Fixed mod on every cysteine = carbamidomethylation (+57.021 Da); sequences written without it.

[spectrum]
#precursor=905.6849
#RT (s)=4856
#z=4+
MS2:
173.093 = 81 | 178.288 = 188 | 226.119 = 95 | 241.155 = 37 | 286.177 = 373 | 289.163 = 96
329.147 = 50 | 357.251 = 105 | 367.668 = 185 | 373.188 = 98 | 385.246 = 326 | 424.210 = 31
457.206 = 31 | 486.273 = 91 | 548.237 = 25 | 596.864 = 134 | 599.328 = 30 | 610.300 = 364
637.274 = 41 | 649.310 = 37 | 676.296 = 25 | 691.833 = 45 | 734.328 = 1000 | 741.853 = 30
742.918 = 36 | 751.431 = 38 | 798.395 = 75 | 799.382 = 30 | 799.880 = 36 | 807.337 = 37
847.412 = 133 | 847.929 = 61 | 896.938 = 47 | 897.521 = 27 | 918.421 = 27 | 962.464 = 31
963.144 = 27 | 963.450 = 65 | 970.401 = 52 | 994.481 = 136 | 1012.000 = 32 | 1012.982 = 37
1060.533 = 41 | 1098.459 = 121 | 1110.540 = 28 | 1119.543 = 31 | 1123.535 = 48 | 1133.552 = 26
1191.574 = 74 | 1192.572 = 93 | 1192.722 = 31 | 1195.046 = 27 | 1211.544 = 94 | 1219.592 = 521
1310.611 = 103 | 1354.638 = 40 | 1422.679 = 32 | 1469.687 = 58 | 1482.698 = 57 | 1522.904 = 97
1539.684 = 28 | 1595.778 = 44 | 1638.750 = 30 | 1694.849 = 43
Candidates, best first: {"TALVPYSAEQMYQLVNDVQSYPQFLPGCTGSR": "99%"}
PTMs: only the fixed ones; Formula: C160H243N41O51S2; Precursor error: -0.5 ppm; Intensity explained: 72%; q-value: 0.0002; Taxon: Escherichia coli; Stretches of unproven order: T1-A2, P5-Q10, N16-V18, P22-Q23, G27-R32
Peak annotations: 637.27 (y6), 734.33 (y7), 367.67 (y7^2), 847.41 (y8), 424.21 (y8^2), 994.48 (y9), 1219.59 (y11), 610.30 (y11^2), 691.83 (y12^2), 1469.69 (y13), 799.38 (y14^2), 963.45 (y17^2), 1012.98 (y18^2), 1133.55 (y20^2), 173.09 (b2), 286.18 (b3), 385.25 (b4), 1060.53 (b10), 1191.57 (b11), 1354.64 (b12), 1482.70 (b13), 1595.78 (b14), 1694.85 (b15), 357.25 (a4), 226.12 (int(PQ)), 329.15 (int(AEQ)), 373.19 (int(PQF)), 457.21 (int(NDVQ)), 486.27 (int(PQFL)), 548.24 (int(PYSAE)), 676.30 (int(PYSAEQ)), 799.88 (y14^2 isotope), 1192.57 (b11 isotope)

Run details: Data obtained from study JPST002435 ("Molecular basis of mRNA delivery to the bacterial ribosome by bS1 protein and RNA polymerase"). Material from Escherichia coli was analysed. For digestion, trypsin was used. Instrument: Orbitrap Fusion Lumos, HCD.